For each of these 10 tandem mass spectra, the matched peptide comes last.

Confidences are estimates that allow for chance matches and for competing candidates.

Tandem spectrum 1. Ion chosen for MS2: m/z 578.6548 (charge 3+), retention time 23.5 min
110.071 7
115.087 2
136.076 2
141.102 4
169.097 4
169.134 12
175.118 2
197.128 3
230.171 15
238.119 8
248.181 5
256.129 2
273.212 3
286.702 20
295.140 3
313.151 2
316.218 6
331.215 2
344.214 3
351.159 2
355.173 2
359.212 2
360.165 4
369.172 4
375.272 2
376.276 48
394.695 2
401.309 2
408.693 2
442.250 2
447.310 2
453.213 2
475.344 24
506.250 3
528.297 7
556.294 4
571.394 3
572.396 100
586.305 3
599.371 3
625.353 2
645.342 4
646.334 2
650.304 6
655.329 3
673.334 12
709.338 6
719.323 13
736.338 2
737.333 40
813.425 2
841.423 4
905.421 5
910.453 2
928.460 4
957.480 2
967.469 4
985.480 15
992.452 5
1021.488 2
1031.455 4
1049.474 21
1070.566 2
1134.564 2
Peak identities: 376.276: y1 +K[+229.1629], 475.344: y2 +V, 572.396: y3 +P, 286.702: y3++, 359.212: b1 +[+229.1629]-E, 506.250: b2 +M[+15.9949], 650.304: b4 +SG, 737.333: b5 +S, 905.421: b7 +PA, 992.452: b8 +S, 1049.474: b9 +G, 442.250: b2-CH4SO, 586.305: b4-CH4SO, 673.334: b5-CH4SO, 719.323: b5-H2O, 841.423: b7-CH4SO, 928.460: b8-CH4SO, 985.480: b9-CH4SO, 1031.455: b9-H2O, 331.215: a1, 709.338: a5, 1021.488: a9, 141.102: int. PA-CO, 169.097: int. PA, 169.134: int. PV-CO, 197.128: int. PV, 238.119: int. SPA-H2O, 256.129: int. SPA, 313.151: int. GSPA, 230.171: cleaved tag
Candidate: [+229.1629]-EM[+15.9949]SGSPASGIPVK[+229.1629]
Posterior probability: 0.99
Calculated monoisotopic mass: 1732.9435 Da
Error: -0.5 ppm
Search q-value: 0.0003
Stretches of unproven order: S3-G4, P6-A7

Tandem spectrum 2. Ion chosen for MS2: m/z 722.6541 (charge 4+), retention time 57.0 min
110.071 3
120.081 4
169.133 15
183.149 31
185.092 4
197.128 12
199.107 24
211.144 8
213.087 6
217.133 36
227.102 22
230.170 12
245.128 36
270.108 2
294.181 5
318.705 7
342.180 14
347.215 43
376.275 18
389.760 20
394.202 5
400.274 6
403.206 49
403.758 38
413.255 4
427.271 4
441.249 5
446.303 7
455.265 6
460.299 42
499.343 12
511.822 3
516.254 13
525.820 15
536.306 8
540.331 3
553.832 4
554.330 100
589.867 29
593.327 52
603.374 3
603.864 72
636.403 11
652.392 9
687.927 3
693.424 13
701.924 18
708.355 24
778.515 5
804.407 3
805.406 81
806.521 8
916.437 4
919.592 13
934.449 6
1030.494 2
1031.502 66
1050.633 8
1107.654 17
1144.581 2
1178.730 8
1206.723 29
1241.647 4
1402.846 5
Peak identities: 376.275: y1 +K[+229.1629], 536.306: y2 +C[+57.0215], 593.327: y3 +G, 708.355: y4 +D, 805.406: y5 +P, 403.206: y5++, 934.449: y6 +E, 1031.502: y7 +P, 516.254: y7++, 1144.581: y8 +I, 1241.647: y9 +P, 400.274: b2 +[+229.1629]-AV, 499.343: b3 +V, 636.403: b4 +H, 318.705: b4++, 693.424: b5 +G, 347.215: b5++, 403.758: b6++ +I, 919.592: b7 +L, 460.299: b7++, 1050.633: b8 +M, 525.820: b8++, 1107.654: b9 +G, 554.330: b9++, 1206.723: b10 +V, 603.864: b10++, 652.392: b11++ +P, 1402.846: b12 +V, 701.924: b12++, 394.202: y5-H2O++, 916.437: y6-H2O, 1178.730: a10, 169.133: int. VP-CO, 183.149: int. PI-CO, 185.092: int. PD-CO, 197.128: int. VP, 199.107: int. PE-CO, 211.144: int. PI, 213.087: int. PD, 217.133: int. PF-CO, 227.102: int. PE, 245.128: int. PF, 270.108: int. PDG, 294.181: int. PVP, 342.180: int. PFP, 441.249: int. PVPF, 455.265: int. PFPI, 110.071: imm. H, 120.081: imm. F, 230.170: cleaved tag
Candidate: [+229.1629]-AVVHGILMGVPVPFPIPEPDGC[+57.0215]K[+229.1629]
Posterior probability: 0.99
Calculated monoisotopic mass: 2886.5906 Da
Error: -1.1 ppm
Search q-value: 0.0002
Stretches of unproven order: A1-V2, P13-F14

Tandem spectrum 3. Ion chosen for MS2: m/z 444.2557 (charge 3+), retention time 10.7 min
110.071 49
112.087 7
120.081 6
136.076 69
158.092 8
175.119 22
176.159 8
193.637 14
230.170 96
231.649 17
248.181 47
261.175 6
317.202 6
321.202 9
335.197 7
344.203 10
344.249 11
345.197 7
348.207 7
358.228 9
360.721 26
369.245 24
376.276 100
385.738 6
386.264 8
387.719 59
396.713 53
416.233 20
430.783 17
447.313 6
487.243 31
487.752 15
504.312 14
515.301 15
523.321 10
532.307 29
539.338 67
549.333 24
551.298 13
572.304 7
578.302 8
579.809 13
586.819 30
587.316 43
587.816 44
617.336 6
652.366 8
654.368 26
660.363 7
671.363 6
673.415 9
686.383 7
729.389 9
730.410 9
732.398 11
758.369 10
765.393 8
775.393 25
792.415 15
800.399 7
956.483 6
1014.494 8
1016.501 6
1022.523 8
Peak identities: 376.276: y1 +K[+229.1629], 539.338: y2 +Y, 654.368: y3 +D, 386.264: b1 +[+229.1629]-R, 193.637: b1++, 792.415: b5, 396.713: b5++, 660.363: b4-NH3, 775.393: b5-NH3, 112.087: imm. R-NH3, 120.081: imm. F, 136.076: imm. Y, 230.170: cleaved tag
Candidate: [+229.1629]-RGSFDYK[+229.1629]
Posterior probability: 0.90
Calculated monoisotopic mass: 1329.7447 Da
Error: +0.4 ppm
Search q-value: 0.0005
Stretches of unproven order: G2-F4

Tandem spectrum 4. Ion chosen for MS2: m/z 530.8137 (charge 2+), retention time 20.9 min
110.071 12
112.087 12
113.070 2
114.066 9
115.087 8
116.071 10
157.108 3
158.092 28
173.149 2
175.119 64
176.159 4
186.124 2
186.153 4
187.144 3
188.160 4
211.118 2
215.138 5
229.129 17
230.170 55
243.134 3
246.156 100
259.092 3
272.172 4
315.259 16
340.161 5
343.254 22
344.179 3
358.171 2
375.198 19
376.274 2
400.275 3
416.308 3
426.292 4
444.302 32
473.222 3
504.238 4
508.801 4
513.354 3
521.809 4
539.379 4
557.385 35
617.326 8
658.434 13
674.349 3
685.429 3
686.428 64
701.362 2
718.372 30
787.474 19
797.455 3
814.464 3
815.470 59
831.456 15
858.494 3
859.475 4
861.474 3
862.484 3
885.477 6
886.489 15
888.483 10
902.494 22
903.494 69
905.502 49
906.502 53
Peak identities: 175.119: y1 +R, 246.156: y2 +A, 375.198: y3 +E, 504.238: y4 +E, 617.326: y5 +L, 718.372: y6 +T, 343.254: b1 +[+229.1629]-L, 444.302: b2 +T, 557.385: b3 +L, 686.428: b4 +E, 815.470: b5 +E, 157.108: y1-H2O, 158.092: y1-NH3, 229.129: y2-NH3, 358.171: y3-NH3, 426.292: b2-H2O, 539.379: b3-H2O, 797.455: b5-H2O, 315.259: a1, 416.308: a2, 658.434: a4, 787.474: a5, 521.809: p-H2O++, 187.144: int. TL-CO, 215.138: int. TL, 243.134: int. LE, 259.092: int. EE, 344.179: int. TLE, 473.222: int. TLEE, 112.087: imm. R-NH3, 230.170: cleaved tag
Candidate: [+229.1629]-LTLEEAR
Posterior probability: 0.99
Calculated monoisotopic mass: 1059.6127 Da
Error: +0.1 ppm
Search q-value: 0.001
Stretches of unproven order: none

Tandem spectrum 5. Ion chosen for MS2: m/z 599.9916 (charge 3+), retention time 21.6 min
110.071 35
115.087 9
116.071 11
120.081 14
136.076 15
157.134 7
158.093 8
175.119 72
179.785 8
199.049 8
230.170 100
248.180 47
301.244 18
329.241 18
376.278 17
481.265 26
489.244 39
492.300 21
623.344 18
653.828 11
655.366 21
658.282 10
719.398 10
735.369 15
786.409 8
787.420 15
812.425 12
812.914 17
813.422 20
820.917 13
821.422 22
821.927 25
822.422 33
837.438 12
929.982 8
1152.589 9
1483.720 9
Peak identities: 175.119: y1 +R, 489.244: y4 +QAD, 481.265: y6++ +K[+229.1629]D, 653.828: y9++ +MVD, 735.369: y10++ +Y, 329.241: b1 +[+229.1629]-V, 492.300: b2 +Y, 623.344: b3 +M, 837.438: b5 +VD, 655.366: b7++ +K[+229.1629]D, 719.398: b8++ +Q, 812.425: b10++ +AD, 158.093: y1-NH3, 301.244: a1, 136.076: imm. Y, 230.170: cleaved tag
Candidate: [+229.1629]-VYMVDK[+229.1629]DQADR
Posterior probability: 0.99
Calculated monoisotopic mass: 1796.9497 Da
Error: +1.8 ppm
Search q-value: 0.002
Stretches of unproven order: V4-D5, K6-D7, A9-D10

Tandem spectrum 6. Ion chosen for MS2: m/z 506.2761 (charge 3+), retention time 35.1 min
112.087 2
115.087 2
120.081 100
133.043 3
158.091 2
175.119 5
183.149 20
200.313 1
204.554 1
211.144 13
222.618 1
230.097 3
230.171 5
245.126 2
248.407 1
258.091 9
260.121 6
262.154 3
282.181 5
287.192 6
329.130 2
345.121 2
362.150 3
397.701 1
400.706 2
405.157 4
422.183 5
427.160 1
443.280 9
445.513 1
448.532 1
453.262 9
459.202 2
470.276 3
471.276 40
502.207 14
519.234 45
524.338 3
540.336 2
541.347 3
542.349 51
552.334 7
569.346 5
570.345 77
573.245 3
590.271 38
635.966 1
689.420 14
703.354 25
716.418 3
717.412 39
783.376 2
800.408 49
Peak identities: 175.119: y1 +R, 262.154: y2 +S, 422.183: y3 +C[+57.0215], 519.234: y4 +P, 260.121: y4++, 590.271: y5 +A, 703.354: y6 +L, 800.408: y7 +P, 400.706: y7++, 287.192: b1 +[+229.1629]-G, 471.276: b3 +PS, 570.345: b4 +V, 717.412: b5 +F, 158.091: y1-NH3, 245.126: y2-NH3, 405.157: y3-NH3, 502.207: y4-NH3, 573.245: y5-NH3, 783.376: y7-NH3, 453.262: b3-H2O, 552.334: b4-H2O, 443.280: a3, 542.349: a4, 689.420: a5, 183.149: int. PL-CO, 211.144: int. PL, 230.097: int. PC[+57.0215]-CO, 258.091: int. PC[+57.0215], 282.181: int. PLA, 329.130: int. APC[+57.0215], 345.121: int. PC[+57.0215]S, 112.087: imm. R-NH3, 120.081: imm. F, 133.043: imm. C(cam), 230.171: cleaved tag
Candidate: [+229.1629]-GPSVFPLAPC[+57.0215]SR
Posterior probability: 0.99
Calculated monoisotopic mass: 1515.8071 Da
Error: -0.4 ppm
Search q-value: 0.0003
Stretches of unproven order: P2-S3

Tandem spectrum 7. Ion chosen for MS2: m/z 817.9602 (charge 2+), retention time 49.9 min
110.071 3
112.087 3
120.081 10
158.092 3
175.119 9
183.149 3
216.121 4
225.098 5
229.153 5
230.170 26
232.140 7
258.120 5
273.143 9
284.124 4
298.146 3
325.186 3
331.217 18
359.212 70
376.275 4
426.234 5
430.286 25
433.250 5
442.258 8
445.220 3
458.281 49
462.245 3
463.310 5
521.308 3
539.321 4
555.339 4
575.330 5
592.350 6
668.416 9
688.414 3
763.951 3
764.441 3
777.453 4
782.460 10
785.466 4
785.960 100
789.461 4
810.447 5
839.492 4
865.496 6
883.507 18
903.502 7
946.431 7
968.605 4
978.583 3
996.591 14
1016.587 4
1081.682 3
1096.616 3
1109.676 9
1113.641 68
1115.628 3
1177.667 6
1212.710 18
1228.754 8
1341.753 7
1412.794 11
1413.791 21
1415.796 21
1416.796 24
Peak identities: 175.119: y1 +R, 232.140: y2 +G, 359.212: b1 +[+229.1629]-E, 458.281: b2 +V, 555.339: b3 +P, 668.416: b4 +L, 782.460: b5 +N, 883.507: b6 +T, 996.591: b7 +I, 1109.676: b8 +I, 158.092: y1-NH3, 462.245: y4-CH4SO, 575.330: y5-CH4SO, 688.414: y6-CH4SO, 789.461: y7-CH4SO, 903.502: y8-CH4SO, 1016.587: y9-CH4SO, 1113.641: y10-CH4SO, 1212.710: y11-CH4SO, 865.496: b6-H2O, 978.583: b7-H2O, 331.217: a1, 430.286: a2, 1081.682: a8, 785.960: p-CH4SO++, 325.186: int. PLN, 426.234: int. PLNT, 539.321: int. PLNTI, 112.087: imm. R-NH3, 120.081: imm. F, 230.170: cleaved tag
Candidate: [+229.1629]-EVPLNTIIFM[+15.9949]GR
Posterior probability: 0.99
Calculated monoisotopic mass: 1633.9065 Da
Error: -0.4 ppm
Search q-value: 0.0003
Stretches of unproven order: F9-M10

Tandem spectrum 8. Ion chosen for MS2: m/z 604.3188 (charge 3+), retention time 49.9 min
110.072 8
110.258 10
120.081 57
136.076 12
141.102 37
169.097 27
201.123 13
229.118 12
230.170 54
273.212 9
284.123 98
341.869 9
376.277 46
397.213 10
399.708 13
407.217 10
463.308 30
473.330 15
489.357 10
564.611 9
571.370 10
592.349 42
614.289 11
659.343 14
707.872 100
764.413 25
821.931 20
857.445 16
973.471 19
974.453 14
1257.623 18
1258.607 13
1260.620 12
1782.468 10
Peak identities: 376.277: y1 +K[+229.1629], 473.330: y2 +P, 659.343: y9++, 707.872: y10++ +P, 764.413: y11++ +L, 284.123: b3 +[+42.0106]-PGS, 397.213: b4 +L, 169.097: a2, 201.123: int. SL, 230.170: cleaved tag
Candidate: [+42.0106]-PGSLPLNAEAC[+57.0215]WPK[+229.1629]
Posterior probability: 0.90
Calculated monoisotopic mass: 1809.9286 Da
Error: +3.3 ppm
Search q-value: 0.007
Stretches of unproven order: P1-S3, L6-W12

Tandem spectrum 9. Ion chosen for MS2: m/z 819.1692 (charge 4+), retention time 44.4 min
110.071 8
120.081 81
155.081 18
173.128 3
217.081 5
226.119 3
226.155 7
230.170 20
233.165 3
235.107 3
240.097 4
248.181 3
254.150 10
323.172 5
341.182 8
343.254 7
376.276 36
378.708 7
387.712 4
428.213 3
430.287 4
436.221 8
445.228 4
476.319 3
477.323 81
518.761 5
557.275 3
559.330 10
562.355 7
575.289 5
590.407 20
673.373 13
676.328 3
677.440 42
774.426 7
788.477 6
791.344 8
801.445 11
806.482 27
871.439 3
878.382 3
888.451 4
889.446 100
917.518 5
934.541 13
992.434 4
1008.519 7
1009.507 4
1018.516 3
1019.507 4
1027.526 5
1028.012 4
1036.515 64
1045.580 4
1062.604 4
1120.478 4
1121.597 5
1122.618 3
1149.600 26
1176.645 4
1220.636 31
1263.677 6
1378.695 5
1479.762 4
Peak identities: 376.276: y1 +K[+229.1629], 477.323: y2 +T, 590.407: y3 +I, 677.440: y4 +S, 806.482: y5 +E, 934.541: y6 +Q, 1062.604: y7 +Q, 1176.645: y8 +N, 1263.677: y9 +S, 1378.695: y10 +D, 1479.762: y11 +T, 1027.526: y17++, 343.254: b1 +[+229.1629]-L, 430.287: b2 +S, 559.330: b3 +E, 673.373: b4 +N, 774.426: b5 +T, 889.446: b6 +D, 1036.515: b7 +F, 1149.600: b8 +L, 1220.636: b9 +A, 788.477: y5-H2O, 917.518: y6-NH3, 1045.580: y7-NH3, 871.439: b6-H2O, 1008.519: a7, 155.081: int. PG, 217.081: int. SE, 226.119: int. APG, 235.107: int. SF, 254.150: int. PGV, 341.182: int. PGVS, 428.213: int. PGVSS, 120.081: imm. F, 230.170: cleaved tag
Candidate: [+229.1629]-LSENTDFLAPGVSSFTDSNQQESITK[+229.1629]
Posterior probability: 0.99
Calculated monoisotopic mass: 3272.6454 Da
Error: +0.7 ppm
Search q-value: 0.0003
Stretches of unproven order: P10-F15

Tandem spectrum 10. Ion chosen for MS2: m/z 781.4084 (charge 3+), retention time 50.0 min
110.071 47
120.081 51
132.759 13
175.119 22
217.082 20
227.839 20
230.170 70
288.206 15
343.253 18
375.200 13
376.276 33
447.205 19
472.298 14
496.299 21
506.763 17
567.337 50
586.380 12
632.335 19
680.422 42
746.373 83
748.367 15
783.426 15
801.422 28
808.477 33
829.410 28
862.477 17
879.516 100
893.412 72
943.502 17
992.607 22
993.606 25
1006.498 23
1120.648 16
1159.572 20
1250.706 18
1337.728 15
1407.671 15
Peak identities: 175.119: y1 +R, 288.206: y2 +L, 496.299: y4 +AH, 567.337: y5 +A, 680.422: y6 +L, 808.477: y7 +Q, 879.516: y8 +A, 992.607: y9 +I, 1120.648: y10 +Q, 472.298: b2 +[+229.1629]-EL, 632.335: b3 +C[+57.0215], 746.373: b5 +GG, 893.412: b6 +M[+15.9949], 1006.498: b7 +I, 862.477: y8-NH3, 829.410: b6-CH4SO, 217.082: int. SE, 110.071: imm. H, 230.170: cleaved tag, 993.606: y9 M+1
Candidate: [+229.1629]-ELC[+57.0215]GGM[+15.9949]ISEQIAQLAAHLR
Posterior probability: 0.99
Calculated monoisotopic mass: 2341.2085 Da
Error: -2.2 ppm
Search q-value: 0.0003
Stretches of unproven order: E1-L2, S8-E9, A16-H17

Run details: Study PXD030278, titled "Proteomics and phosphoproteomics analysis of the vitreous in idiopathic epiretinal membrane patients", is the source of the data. Sample organism: Homo sapiens. The sample: material: vitreous humor. The peptides result from digestion with trypsin. The measurements used Orbitrap Exploris 480 as the mass spectrometer and HCD for fragmentation.